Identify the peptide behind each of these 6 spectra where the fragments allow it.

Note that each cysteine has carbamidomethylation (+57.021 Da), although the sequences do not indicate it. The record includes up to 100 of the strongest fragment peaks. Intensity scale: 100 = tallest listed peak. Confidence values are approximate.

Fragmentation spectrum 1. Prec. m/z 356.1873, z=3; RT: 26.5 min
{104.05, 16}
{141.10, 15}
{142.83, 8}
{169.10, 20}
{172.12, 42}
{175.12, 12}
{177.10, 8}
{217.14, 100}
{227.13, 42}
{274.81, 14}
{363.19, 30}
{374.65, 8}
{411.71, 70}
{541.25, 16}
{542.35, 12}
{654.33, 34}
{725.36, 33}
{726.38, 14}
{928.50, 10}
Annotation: 175.12 is y1 | 541.25 is y4 | 654.33 is y5 | 725.36 is y6 | 363.19 is y6(2+) | 411.71 is y7(2+) | 274.81 is y7(3+) | 217.14 is a2 | 141.10 is PA-CO internal | 169.10 is PA internal | 104.05 is Imm-M
Suggested sequence: MLPALNHDR
Estimated confidence: near certain, 99%
PTMs: none
Mass error: +1.1 ppm
Bonds covered: 5 of 8
Source protein: Methylcytosine dioxygenase TET2 (TET2, Q6N021)
Protein positions: 1800-1808

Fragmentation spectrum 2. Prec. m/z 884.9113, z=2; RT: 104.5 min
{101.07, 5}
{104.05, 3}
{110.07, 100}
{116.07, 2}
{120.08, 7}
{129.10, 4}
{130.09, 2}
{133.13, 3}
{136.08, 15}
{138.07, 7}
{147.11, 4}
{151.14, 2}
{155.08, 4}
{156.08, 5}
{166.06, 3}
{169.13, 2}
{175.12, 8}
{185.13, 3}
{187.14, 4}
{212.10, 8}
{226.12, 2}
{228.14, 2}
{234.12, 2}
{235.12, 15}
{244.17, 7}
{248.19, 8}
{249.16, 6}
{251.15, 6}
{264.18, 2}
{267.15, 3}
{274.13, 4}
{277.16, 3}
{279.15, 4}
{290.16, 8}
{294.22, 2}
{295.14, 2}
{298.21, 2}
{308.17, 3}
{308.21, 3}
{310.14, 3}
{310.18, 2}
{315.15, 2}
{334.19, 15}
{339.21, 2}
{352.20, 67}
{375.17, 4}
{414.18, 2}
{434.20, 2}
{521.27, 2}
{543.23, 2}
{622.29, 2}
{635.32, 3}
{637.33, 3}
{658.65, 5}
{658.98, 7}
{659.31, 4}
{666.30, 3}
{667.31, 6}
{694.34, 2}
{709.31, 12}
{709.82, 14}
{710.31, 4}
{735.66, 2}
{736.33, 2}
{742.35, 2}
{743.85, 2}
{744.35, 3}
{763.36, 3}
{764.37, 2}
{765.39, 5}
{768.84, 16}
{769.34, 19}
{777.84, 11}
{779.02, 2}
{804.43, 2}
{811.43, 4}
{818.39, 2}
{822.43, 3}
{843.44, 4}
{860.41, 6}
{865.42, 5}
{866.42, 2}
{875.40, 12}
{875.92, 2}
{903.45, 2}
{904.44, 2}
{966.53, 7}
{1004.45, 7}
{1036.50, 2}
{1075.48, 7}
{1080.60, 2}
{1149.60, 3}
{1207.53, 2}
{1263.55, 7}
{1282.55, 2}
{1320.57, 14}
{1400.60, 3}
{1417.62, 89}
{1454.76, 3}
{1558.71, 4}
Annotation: 175.12 is y1 | 818.39 is y6 | 875.40 is y7 | 1004.45 is y8 | 1075.48 is y9 | 1263.55 is y11 | 1320.57 is y12 | 1417.62 is y13 | 709.31 is y13(2+) | 777.84 is y14(2+) | 352.20 is b3 | 694.34 is b7 | 434.20 is y3-NH3 | 1400.60 is y13-NH3 | 768.84 is y14-H2O(2+) | 769.34 is y14-NH3(2+) | 334.19 is b3-H2O | 187.14 is a2 | 155.08 is PG internal | 212.10 is PGG internal | 235.12 is HP internal | 251.15 is LH internal | 414.18 is PGGMA internal | 104.05 is Imm-M | 110.07 is Imm-H | 120.08 is Imm-F | 136.08 is Imm-Y | 709.82 is y13(2+) M+1
Suggested sequence: TLHPGGMAEGGYFFER
Estimated confidence: near certain, 99%
PTMs: none
Mass error: +2.3 ppm
Bonds covered: 9 of 15
Source protein: Cell migration-inducing and hyaluronan-binding protein (CEMIP, Q8WUJ3)
Protein positions: 167-182

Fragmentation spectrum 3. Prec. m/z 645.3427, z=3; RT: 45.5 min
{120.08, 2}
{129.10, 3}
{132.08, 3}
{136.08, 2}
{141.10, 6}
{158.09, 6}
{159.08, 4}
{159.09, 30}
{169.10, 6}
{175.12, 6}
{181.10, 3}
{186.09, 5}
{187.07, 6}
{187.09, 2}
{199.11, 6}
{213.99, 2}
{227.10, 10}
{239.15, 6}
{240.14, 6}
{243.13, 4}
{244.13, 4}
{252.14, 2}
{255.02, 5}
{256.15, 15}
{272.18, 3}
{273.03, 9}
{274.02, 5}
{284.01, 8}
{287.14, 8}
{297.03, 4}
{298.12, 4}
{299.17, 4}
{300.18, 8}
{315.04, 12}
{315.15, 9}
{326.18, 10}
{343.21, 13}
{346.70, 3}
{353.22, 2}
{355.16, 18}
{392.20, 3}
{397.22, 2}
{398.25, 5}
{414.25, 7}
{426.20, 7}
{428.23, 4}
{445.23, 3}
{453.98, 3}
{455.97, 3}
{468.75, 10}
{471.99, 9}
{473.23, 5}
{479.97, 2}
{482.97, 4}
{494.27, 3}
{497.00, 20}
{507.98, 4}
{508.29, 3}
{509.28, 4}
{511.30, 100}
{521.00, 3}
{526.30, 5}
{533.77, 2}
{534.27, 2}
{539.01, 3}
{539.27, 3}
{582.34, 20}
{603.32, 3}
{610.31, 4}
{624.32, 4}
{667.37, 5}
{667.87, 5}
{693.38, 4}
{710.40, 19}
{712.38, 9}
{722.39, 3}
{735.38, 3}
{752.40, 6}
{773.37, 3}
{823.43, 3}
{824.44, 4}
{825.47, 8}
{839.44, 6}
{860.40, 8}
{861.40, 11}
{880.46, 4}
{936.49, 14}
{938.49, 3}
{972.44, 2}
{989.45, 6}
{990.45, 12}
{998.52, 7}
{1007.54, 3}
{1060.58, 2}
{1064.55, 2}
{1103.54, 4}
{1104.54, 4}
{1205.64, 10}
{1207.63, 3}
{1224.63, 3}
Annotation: 175.12 is y1 | 343.21 is y3 | 414.25 is y4 | 511.30 is y5 | 256.15 is y5(2+) | 582.34 is y6 | 710.40 is y7 | 839.44 is y8 | 936.49 is y9 | 468.75 is y9(2+) | 1007.54 is y10 | 1205.64 is y12 | 603.32 is y12(2+) | 667.37 is y13(2+) | 824.44 is y15(2+) | 287.14 is b2 | 473.23 is b3 | 998.52 is b8 | 1224.63 is b10 | 880.46 is b16(2+) | 158.09 is y1-NH3 | 326.18 is y3-NH3 | 397.22 is y4-NH3 | 494.27 is y5-NH3 | 693.38 is y7-NH3 | 722.39 is y14-H2O(2+) | 445.23 is a3 | 141.10 is AP-CO internal | 169.10 is AP internal | 181.10 is PT-H2O internal | 199.11 is PT internal | 227.10 is PE internal | 240.14 is APA internal | 315.15 is WQ internal | 355.16 is PEQ internal | 398.25 is KPTA internal | 426.20 is APEQ internal | 428.23 is LWQ internal | 159.09 is Imm-W | 667.87 is y13(2+) M+1
Suggested sequence: [Acetyl]-MLWQKPTAPEQAPAPAR
Estimated confidence: near certain, 99%
PTMs: acetylation on the N-terminus
Mass error: +9.4 ppm
Bonds covered: 13 of 16
Source protein: POU domain class 2-associating factor 1 (POU2AF1, Q16633)
Protein positions: 1-17

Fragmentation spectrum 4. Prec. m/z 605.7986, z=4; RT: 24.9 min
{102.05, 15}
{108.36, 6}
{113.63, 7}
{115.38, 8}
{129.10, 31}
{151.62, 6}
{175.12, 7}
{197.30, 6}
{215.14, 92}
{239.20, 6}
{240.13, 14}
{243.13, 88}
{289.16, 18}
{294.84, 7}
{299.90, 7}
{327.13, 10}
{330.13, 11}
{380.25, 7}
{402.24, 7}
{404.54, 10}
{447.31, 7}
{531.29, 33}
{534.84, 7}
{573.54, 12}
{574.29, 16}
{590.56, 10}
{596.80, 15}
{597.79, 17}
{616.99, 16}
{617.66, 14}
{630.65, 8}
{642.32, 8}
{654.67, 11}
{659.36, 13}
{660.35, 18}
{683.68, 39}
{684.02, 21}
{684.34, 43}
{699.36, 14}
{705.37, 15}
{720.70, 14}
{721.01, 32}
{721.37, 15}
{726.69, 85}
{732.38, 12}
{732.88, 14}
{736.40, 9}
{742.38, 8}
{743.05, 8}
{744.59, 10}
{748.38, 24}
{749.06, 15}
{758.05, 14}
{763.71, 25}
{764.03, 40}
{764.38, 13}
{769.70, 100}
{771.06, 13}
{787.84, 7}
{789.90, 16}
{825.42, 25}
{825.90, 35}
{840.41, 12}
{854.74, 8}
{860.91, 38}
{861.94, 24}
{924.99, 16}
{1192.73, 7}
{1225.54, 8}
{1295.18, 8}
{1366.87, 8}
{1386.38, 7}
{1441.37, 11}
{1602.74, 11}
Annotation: 175.12 is y1 | 289.16 is y2 | 531.29 is y4 | 860.91 is y15(2+) | 574.29 is y15(3+) | 616.99 is y16(3+) | 683.68 is y18(3+) | 726.69 is y19(3+) | 769.70 is y20(3+) | 243.13 is b2 | 215.14 is a2 | 330.13 is EEA internal | 102.05 is Imm-E
Suggested sequence: LEEAEKAADESERGM[Oxidation]KVIENR
Estimated confidence: very likely, 90%
PTMs: oxidation on M15
Mass error: +0.2 ppm
Bonds covered: 8 of 20

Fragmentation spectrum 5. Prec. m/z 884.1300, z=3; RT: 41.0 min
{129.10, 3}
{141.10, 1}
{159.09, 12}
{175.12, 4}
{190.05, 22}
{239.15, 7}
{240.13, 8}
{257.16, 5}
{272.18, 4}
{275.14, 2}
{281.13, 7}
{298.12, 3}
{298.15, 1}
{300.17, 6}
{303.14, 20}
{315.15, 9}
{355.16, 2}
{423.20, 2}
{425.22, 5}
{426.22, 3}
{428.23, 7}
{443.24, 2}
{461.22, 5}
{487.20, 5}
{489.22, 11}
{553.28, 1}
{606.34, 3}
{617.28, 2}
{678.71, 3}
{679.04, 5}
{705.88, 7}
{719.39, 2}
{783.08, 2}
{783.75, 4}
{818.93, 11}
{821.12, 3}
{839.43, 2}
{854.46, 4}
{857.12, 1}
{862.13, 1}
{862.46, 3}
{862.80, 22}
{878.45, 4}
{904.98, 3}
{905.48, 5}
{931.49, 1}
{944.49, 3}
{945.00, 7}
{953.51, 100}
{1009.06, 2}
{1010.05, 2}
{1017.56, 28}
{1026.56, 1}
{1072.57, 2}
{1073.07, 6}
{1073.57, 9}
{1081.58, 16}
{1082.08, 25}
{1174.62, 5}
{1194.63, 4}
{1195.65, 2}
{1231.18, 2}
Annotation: 175.12 is y1 | 719.39 is y6 | 606.34 is y11(2+) | 705.88 is y13(2+) | 818.93 is y15(2+) | 854.46 is y16(2+) | 904.98 is y17(2+) | 953.51 is y18(2+) | 1017.56 is y19(2+) | 1081.58 is y20(2+) | 1174.62 is y21(2+) | 821.12 is y22(3+) | 190.05 is b1 | 303.14 is b2 | 489.22 is b3 | 617.28 is b4 | 257.16 is y2-NH3 | 1026.56 is y9-NH3 | 944.49 is y18-H2O(2+) | 945.00 is y18-NH3(2+) | 1073.07 is y20-NH3(2+) | 425.22 is b3-CH4SO | 553.28 is b4-CH4SO | 275.14 is a2 | 461.22 is a3 | 862.80 is prec-CH4SO(3+) | 878.45 is prec-NH3(3+) | 240.13 is APA internal | 272.18 is LW-CO internal | 300.17 is LW internal | 315.15 is WQ internal | 355.16 is PEQ internal | 428.23 is LWQ internal | 443.24 is WQK internal | 159.09 is Imm-W | 905.48 is y17(2+) M+1 | 1073.57 is y20-NH3(2+) M+1 | 1082.08 is y20(2+) M+1
Suggested sequence: [Acetyl]-M[Oxidation]LWQKPTAPEQAPAPARPYQGVR
Estimated confidence: near certain, 99%
PTMs: acetylation on the N-terminus and oxidation on M1
Mass error: +7.4 ppm
Bonds covered: 12 of 22
Source protein: POU domain class 2-associating factor 1 (POU2AF1, Q16633)
Protein positions: 1-23

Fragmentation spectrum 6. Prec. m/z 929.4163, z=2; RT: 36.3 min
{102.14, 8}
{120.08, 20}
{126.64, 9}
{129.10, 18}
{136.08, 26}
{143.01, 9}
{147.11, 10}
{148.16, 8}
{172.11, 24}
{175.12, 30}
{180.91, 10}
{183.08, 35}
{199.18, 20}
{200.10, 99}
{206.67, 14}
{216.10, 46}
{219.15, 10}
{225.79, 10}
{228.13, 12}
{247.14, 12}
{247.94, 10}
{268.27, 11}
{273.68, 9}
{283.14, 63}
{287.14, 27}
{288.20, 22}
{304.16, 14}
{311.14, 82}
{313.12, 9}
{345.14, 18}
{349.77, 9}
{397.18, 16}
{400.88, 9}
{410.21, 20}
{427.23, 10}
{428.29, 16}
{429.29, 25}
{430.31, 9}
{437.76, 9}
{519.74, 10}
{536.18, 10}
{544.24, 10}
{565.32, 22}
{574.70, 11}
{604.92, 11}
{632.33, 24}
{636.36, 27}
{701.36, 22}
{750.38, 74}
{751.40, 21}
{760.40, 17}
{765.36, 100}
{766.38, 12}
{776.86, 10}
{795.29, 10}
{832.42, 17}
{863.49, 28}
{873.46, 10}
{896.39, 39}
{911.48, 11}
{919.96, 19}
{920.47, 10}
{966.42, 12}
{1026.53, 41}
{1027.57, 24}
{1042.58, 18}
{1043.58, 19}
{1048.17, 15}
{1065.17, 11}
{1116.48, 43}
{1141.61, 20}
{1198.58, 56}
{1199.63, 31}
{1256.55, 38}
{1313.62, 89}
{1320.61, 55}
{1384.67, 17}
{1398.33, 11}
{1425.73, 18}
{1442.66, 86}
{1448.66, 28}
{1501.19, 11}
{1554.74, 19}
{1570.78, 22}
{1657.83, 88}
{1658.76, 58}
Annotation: 175.12 is y1 | 288.20 is y2 | 565.32 is y4 | 636.36 is y5 | 750.38 is y6 | 863.49 is y7 | 1026.53 is y8 | 1198.58 is y10 | 1313.62 is y11 | 1442.66 is y12 | 200.10 is b2 | 287.14 is b3 | 544.24 is b5 | 776.86 is y13-H2O(2+) | 183.08 is b2-NH3 | 397.18 is b4-H2O | 172.11 is a2 | 345.14 is SQE internal | 136.08 is Imm-Y
Suggested sequence: AQSQEDGDYINANYIR with an M+1 precursor
Estimated confidence: likely, 70%
Alternatives: AQSQ[Deamidated]EDGDYINANYIR [long shot, 20%]
Source protein: Tyrosine-protein phosphatase non-receptor type 7 (PTPN7, P35236)
Protein positions: 141-156

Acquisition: Sample organism: Homo sapiens. The sample was digested using trypsin. Fragmentation type: HCD.